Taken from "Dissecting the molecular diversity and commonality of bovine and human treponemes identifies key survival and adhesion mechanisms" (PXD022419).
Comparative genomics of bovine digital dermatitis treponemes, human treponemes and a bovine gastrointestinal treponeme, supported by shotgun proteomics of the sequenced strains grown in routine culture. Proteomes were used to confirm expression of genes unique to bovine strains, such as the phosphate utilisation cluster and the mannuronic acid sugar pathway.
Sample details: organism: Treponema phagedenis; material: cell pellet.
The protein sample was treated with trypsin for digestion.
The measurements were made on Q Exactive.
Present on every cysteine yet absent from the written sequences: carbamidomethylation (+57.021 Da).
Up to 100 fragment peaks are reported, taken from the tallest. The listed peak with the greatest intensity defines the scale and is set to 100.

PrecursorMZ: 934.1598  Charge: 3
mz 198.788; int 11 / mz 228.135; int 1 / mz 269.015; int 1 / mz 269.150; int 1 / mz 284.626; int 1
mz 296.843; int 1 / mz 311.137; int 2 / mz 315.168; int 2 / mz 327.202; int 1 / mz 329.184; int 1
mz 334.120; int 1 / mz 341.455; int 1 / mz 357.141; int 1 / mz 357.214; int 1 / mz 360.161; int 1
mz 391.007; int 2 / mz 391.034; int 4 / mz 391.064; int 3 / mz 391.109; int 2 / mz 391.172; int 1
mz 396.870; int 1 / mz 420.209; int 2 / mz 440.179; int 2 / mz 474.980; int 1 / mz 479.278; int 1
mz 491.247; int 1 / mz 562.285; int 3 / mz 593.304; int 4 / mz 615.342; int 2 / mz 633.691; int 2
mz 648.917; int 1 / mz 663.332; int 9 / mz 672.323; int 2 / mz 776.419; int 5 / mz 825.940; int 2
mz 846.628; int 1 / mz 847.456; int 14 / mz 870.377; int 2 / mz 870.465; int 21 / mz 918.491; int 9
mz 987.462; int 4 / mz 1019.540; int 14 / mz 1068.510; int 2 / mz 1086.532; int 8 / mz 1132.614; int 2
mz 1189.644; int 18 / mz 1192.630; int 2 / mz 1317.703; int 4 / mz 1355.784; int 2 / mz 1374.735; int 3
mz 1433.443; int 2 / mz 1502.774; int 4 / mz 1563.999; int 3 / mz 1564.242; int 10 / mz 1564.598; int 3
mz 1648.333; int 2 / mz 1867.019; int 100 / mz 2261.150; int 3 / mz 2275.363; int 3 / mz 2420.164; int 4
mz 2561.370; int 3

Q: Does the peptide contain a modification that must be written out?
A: None to report.

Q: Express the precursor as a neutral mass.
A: Take the m/z, subtract 1.00728, multiply what remains by 3, and you get 2799.458 Da.

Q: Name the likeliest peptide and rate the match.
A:
  EAQELTTDVVVIGAGGAGLTAAITAASEGK (99%)

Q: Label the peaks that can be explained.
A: 311.137 [b3-H2O], 315.168 [y3-H2O], 357.214 [internal LTAA], 420.209 [y4], 440.179 [b4-H2O], 491.247 [y5], 562.285 [y6], 663.332 [y7], 672.323 [b6], 776.419 [y8], 847.456 [y9], 870.377 [b8-H2O], 918.491 [y10], 987.462 [b9], 1019.540 [y11], 1068.510 [b10-H2O], 1086.532 [b10], 1132.614 [y12], 1189.644 [y13], 1317.703 [y15], 1374.735 [y16], 1502.774 [y18]

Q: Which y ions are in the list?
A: y4, y5, y6, y7, y8, y9, y10, y11, y12, y13, y15, y16 and y18.

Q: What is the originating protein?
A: Urocanate reductase (FUT82_06015, A0AAE6ISU1, Treponema phagedenis), residues 126 to 155; number of other genes with the same peptide: 1.

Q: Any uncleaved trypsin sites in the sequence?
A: None present.